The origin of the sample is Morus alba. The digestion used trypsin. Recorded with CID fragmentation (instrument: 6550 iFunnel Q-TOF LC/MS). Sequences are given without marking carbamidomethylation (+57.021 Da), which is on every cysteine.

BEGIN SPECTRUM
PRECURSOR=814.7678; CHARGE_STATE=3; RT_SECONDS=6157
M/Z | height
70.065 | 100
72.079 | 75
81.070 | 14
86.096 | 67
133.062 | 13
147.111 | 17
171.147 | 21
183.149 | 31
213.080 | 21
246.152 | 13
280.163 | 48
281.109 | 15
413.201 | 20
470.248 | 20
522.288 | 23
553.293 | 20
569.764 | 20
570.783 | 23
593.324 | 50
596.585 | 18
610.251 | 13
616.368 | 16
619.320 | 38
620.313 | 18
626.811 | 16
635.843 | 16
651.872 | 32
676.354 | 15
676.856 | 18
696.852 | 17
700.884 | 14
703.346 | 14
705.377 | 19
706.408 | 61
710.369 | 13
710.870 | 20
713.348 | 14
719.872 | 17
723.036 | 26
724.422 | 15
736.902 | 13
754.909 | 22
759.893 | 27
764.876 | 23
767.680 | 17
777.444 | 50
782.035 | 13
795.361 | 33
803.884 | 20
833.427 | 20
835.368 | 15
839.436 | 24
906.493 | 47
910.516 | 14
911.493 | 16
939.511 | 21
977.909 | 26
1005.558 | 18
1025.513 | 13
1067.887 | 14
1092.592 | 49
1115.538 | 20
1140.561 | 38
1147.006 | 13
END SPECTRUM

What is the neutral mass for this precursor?
M = (m/z − 1.00728) × 3 = 2441.282 Da.

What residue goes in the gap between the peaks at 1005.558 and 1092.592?
The gap amounts to 87.034; the matching residue is serine (S) at residue mass 87.032.

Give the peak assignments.
147.111 y1, 522.288 y4, 593.324 y5, 706.408 y6, 777.444 y7, 906.493 y8, 1005.558 y9, 1092.592 y10, 651.872 y12++, 724.422 b6, 839.436 b7, 1140.561 b10, 570.783 b10++, 619.320 b11++, 833.427 b15++, 710.369 b13-H2O++, 759.893 b14-H2O++, 171.147 a2, 413.201 int. SDPL, 70.065 immonium P, 72.079 immonium V, 86.096 immonium L/I, 710.870 b13-H2O++ isotope

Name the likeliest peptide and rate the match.
1. VVFHQLDVSDPLSVEALADFIK	99%

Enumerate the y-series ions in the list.
y1, y4, y5, y6, y7, y8, y9, y10 and y12.

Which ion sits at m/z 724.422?
The ion b6 gives the peak at m/z 724.422; it corresponds to the first 6 residues (VVFHQL), charge 1+.